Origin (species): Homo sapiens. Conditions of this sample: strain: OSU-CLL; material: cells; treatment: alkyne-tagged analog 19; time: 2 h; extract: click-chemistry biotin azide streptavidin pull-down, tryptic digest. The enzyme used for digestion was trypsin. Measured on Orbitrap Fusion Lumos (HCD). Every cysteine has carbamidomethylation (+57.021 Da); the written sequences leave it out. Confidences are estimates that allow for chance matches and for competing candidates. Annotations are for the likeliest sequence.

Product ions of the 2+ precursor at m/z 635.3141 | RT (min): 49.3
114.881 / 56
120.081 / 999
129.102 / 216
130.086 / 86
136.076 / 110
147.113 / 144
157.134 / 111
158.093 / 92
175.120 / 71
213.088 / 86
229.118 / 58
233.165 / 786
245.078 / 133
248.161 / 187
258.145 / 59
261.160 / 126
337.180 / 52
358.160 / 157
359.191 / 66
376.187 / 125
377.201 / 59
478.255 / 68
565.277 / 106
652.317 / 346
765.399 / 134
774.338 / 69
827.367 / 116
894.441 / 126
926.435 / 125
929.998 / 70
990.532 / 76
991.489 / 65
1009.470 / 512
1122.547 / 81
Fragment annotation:
m/z 147.11: y1
m/z 248.16: y2
m/z 377.20: y3
m/z 478.26: y4
m/z 565.28: y5
m/z 652.32: y6
m/z 765.40: y7
m/z 894.44: y8
m/z 1009.47: y9
m/z 1122.55: y10
m/z 261.16: b2
m/z 376.19: b3
m/z 129.10: y1-H2O
m/z 130.09: y1-NH3
m/z 359.19: y3-H2O
m/z 233.17: a2
m/z 229.12: LD internal
m/z 245.08: DE internal
m/z 358.16: LDE internal
m/z 120.08: Imm-F
Call: FLDEISSTETK, probability 0.99
Mods: none | Theoretical neutral mass: 1268.6136 Da | Error: +0.0 ppm | Explained intensity: 80% | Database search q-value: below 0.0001 | Protein's organism: Homo sapiens | Measured neutral mass: 1268.614 Da | Residues the ladder does not order: none